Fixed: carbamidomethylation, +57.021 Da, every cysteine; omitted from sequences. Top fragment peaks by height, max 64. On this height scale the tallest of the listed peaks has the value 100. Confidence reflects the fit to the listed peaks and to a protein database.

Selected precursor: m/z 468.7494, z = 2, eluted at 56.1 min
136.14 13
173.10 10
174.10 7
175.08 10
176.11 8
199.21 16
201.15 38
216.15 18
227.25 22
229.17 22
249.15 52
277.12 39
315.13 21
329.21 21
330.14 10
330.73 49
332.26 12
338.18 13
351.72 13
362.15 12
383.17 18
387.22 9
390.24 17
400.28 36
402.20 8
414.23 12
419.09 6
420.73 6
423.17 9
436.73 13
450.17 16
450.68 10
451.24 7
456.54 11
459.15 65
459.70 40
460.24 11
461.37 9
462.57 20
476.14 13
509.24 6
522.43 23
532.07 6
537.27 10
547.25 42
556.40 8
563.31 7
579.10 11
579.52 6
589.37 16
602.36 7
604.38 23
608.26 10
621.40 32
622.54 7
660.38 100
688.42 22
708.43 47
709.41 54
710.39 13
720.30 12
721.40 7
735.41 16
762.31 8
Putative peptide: YLLM[Oxidation]APGR
Probability correct: 99%
Elemental formula: C42H69N11O11S
Bond coverage: 6 of 7
Protein: Pyruvate phosphate dikinase AMP/ATP-binding domain-containing protein (AB1Y20_016563, A0AB34IA73)
Location: 971-978
Organism: Prymnesium parvum
Observed mass: 935.484 Da
Order taken from the database: P6-G7
Matched peaks: 175.08: y1 | 329.21: y3 | 400.28: y4 | 547.25: y5 | 660.38: y6 | 330.73: y6^2+ | 387.22: y7^2+ | 277.12: b2 | 390.24: b3 | 537.27: b4 | 608.26: b5 | 762.31: b7 | 383.17: y4-17 | 249.15: a2 | 509.24: a4 | 459.70: prec-18^2+

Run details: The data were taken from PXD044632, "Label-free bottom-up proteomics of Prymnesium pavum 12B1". The sample derives from Prymnesium parvum. Sample conditions: strain: 12B1; material: lyophilized cell pellet; extract: tryptic peptides (urea/SDS lysate). Digestion enzyme: trypsin. Acquisition: CID on Orbitrap Fusion. Low-resolution MS/MS; allow 0.5 m/z on fragment masses.